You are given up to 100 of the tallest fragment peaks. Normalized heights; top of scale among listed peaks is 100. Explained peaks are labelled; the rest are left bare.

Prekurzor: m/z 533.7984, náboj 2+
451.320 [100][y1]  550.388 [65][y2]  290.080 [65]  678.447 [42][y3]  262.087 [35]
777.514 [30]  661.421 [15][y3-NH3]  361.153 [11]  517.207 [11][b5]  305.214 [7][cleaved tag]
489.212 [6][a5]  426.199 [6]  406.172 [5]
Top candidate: [+42.0106]-MGGTQVK[+304.2071] (secure, 98%)
Calculated monoisotopic mass: 1065.5813 Da
Error: +0.9 ppm
Explained intensity: 62%
Backbone bonds with an ion: 3 of 6
Protein's organism: Homo sapiens

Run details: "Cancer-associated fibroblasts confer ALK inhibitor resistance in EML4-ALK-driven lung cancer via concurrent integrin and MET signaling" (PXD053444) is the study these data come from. Origin (species): Homo sapiens. Experimental condition: run type: fraction series; extract: whole proteome (no phospho-enrichment); tmt channels: vehicle (DMSO) or ALK inhibitor (AL1), monoculture or coculture with fibroblasts, 4 replicates each; fraction: 03. Peptides were produced with trypsin as the protease. Note that the instrument was Q Exactive.